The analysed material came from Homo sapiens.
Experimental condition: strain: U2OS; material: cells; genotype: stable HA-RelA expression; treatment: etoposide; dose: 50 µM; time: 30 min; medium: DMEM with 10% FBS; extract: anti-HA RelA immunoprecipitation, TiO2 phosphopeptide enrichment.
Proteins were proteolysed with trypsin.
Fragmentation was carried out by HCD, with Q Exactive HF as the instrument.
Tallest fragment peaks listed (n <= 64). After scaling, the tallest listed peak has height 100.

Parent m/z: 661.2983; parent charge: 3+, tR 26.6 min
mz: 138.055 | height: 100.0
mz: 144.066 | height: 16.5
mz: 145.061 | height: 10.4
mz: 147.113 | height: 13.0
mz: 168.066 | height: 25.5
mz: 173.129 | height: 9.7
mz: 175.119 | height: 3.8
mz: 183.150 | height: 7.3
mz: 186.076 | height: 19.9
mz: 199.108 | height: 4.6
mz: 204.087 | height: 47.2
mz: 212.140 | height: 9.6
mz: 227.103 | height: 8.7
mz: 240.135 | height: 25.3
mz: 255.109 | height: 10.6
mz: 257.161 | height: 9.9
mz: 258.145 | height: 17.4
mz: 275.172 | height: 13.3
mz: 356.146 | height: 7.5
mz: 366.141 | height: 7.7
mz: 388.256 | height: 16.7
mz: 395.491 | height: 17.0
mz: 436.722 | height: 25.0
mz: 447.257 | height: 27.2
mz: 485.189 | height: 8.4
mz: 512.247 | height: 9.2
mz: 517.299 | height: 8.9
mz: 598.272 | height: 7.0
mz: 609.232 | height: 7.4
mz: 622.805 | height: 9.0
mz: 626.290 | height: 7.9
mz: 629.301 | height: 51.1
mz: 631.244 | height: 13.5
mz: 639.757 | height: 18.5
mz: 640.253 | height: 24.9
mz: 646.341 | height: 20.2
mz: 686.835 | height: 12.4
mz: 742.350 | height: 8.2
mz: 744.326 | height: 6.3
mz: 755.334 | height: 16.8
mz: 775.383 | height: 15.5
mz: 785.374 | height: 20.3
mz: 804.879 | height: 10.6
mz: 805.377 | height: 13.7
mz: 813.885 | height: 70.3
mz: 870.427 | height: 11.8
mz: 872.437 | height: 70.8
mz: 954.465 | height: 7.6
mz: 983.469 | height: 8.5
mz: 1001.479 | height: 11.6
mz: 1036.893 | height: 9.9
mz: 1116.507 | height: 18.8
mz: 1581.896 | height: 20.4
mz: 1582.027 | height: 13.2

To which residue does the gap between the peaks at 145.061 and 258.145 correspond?
The residue mass of leucine or isoleucine (L/I) is 113.084, which matches the gap of 113.084.

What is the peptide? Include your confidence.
{"GSLGS[+79.9663]QGAKDEPEEELQK": 0.99}

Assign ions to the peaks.
147.113 [y1]; 275.172 [y2]; 388.256 [y3]; 517.299 [y4]; 646.341 [y5]; 775.383 [y6]; 872.437 [y7]; 436.722 [y7^2]; 1001.479 [y8]; 1116.507 [y9]; 622.805 [y10^2]; 686.835 [y12^2]; 145.061 [b2]; 258.145 [b3]; 257.161 [y2-H2O]; 983.469 [y8-H2O]; 742.350 [y13-NH3^2]; 785.374 [y14-H3PO4^2]; 813.885 [y15-H3PO4^2]; 870.427 [y16-H3PO4^2]; 240.135 [b3-H2O]; 512.247 [b6-H3PO4]; 805.377 [b16-H3PO4^2]; 199.108 [EP-CO internal]; 227.103 [EP internal]; 356.146 [EPE internal]; 485.189 [EPEE internal]; 598.272 [PEEEL internal]

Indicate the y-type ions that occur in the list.
y1, y2, y3, y4, y5, y6, y7, y8, y9, y10 and y12.